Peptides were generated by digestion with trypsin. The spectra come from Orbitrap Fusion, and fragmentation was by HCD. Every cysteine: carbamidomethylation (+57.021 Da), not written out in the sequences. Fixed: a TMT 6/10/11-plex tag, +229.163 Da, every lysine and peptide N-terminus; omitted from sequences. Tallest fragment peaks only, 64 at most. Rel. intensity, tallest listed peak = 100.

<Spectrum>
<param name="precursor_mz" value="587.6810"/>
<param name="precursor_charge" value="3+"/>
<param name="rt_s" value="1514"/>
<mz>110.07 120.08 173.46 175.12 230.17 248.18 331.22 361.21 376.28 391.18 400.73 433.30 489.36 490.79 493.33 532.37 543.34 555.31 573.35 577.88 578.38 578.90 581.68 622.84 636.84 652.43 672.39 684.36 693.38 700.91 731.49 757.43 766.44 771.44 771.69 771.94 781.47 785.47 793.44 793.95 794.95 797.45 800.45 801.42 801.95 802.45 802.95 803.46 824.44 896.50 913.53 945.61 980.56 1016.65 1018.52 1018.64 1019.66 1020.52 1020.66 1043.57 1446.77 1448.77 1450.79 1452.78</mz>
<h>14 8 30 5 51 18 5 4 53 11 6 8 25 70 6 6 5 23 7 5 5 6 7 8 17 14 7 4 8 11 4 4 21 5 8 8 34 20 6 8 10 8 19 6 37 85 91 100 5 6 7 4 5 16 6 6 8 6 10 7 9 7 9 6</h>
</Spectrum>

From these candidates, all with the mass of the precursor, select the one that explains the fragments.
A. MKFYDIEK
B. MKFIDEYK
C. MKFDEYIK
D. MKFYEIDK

Best fit: C

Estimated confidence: 99%
Fragment annotation: 120.08 -> Imm-F; 230.17 -> cleaved tag; 361.21 -> b1; 376.28 -> y1; 489.36 -> y2; 490.79 -> b4^2; 555.31 -> b5^2; 581.68 -> precursor-18^3; 636.84 -> b6^2; 652.43 -> y3; 693.38 -> b7^2; 700.91 -> y7^2; 781.47 -> y4; 896.50 -> y5; 980.56 -> b4; 1043.57 -> y6